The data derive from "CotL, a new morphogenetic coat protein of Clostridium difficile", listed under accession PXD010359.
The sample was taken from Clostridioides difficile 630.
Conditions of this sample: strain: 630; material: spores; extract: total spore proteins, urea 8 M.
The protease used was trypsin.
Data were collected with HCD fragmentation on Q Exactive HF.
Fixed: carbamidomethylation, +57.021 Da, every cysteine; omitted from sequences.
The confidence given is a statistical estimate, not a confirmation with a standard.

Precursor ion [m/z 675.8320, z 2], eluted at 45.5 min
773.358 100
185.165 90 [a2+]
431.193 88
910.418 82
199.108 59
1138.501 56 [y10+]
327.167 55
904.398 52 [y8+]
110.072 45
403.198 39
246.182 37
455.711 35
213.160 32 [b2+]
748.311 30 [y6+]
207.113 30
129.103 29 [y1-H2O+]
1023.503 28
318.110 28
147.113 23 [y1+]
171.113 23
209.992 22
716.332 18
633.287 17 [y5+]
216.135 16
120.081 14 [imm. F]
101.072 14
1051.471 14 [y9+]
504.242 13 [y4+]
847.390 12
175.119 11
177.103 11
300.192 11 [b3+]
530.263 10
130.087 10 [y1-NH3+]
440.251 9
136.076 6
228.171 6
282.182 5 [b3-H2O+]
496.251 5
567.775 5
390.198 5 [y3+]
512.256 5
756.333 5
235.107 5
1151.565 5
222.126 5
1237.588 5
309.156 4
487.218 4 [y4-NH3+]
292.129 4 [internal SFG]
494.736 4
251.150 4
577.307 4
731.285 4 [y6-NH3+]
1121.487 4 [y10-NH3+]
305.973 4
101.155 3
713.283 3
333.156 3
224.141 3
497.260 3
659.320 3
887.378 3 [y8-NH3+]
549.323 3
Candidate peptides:
1. IVSFGVDENNEK (almost certain, 99%)
Mods: none
Formula: C58H91N15O22
Calculated mass: 1349.6463 Da
Explained intensity: 33%
Bond coverage: 8 of 11
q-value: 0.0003
Organism: Clostridioides difficile